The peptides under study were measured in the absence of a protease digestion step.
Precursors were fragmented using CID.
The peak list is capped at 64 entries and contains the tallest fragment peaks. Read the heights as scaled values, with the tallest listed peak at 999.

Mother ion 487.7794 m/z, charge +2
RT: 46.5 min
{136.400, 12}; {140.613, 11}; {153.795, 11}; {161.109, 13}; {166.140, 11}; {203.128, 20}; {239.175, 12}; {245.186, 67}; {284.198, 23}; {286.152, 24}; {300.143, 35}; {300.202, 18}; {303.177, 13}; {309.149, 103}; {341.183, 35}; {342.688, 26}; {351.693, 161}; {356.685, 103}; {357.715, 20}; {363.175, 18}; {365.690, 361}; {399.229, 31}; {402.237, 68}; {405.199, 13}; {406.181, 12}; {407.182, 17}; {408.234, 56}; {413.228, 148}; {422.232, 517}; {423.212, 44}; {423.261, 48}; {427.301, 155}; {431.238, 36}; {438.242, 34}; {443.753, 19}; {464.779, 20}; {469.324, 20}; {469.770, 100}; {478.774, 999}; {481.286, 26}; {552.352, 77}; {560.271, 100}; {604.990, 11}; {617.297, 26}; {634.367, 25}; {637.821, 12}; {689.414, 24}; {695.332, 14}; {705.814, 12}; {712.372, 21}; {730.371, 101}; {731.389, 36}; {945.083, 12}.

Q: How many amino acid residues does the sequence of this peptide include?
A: 8 residues long.

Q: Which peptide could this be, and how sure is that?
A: ERHHGILL, 99%

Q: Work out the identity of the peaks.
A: y2 (245.186), internal GIL (284.198), b2 (286.152), b5-H2O++ (300.143), b5++ (309.149), b6-H2O++ (356.685), b6++ (365.690), b3-H2O (405.199), b3-NH3 (406.181), b7-H2O++ (413.228), b7++ (422.232), b3 (423.212), y7++ (423.261), p-H2O++ (478.774), y5 (552.352), b4 (560.271), b5 (617.297), y6 (689.414), b6-H2O (712.372), b6 (730.371)